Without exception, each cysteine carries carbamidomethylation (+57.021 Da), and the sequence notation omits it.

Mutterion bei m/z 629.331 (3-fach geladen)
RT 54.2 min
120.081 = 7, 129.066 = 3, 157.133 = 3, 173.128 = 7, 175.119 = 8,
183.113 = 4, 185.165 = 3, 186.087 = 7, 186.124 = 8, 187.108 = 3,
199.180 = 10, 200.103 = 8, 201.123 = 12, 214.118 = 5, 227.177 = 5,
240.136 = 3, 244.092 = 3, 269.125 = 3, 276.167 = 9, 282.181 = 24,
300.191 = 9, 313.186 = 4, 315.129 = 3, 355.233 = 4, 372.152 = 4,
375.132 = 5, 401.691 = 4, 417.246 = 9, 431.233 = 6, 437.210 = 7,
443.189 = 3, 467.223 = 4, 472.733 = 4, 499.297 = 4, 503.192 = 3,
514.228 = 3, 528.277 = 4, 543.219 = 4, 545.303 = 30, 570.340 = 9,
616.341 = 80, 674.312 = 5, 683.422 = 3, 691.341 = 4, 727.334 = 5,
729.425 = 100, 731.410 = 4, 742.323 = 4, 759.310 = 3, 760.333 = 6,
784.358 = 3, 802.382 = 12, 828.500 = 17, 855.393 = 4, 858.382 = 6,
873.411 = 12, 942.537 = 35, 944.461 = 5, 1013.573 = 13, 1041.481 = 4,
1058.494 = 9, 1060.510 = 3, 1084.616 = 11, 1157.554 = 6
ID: ISVMGGEQAANVLAQIT(fo)R [low]
Measured neutral mass: 1884.971 Da
Fragment assignments: 173.128 a2+, 175.119 y1+, 183.113 b2-H2O+, 186.087 internal AN, 186.124 internal NV-CO, 187.108 internal SV, 200.103 internal QA, 201.123 b2+, 214.118 internal NV, 244.092 internal GGE, 282.181 b3-H2O+, 300.191 b3+, 313.186 internal LAQ, 315.129 internal GEQ, 372.152 internal GGEQ, 375.132 internal MGGE, 417.246 y3+, 431.233 b4+, 528.277 y4-NH3+, 545.303 y4+, 616.341 y5+, 674.312 b7+, 729.425 y6+, 784.358 b8-H2O+, 802.382 b8+, 828.500 y7+, 855.393 b9-H2O+, 873.411 b9+, 942.537 y8+, 944.461 b10+, 1013.573 y9+, 1041.481 b11-NH3+, 1058.494 b11+, 1084.616 y10+, 1157.554 b12+

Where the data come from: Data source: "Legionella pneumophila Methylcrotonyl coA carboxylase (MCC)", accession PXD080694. The study's record names Legionella pneumophila subsp. pneumophila and Legionella pneumophila subsp. pneumophila str. Philadelphia 1. The sample: strain: Philadelphia 1 (ATCC 33152); extract: StrepXT affinity purification, SDS-PAGE gel band. Enzymatic digestion was performed using trypsin. MS instrument: Orbitrap Exploris 240.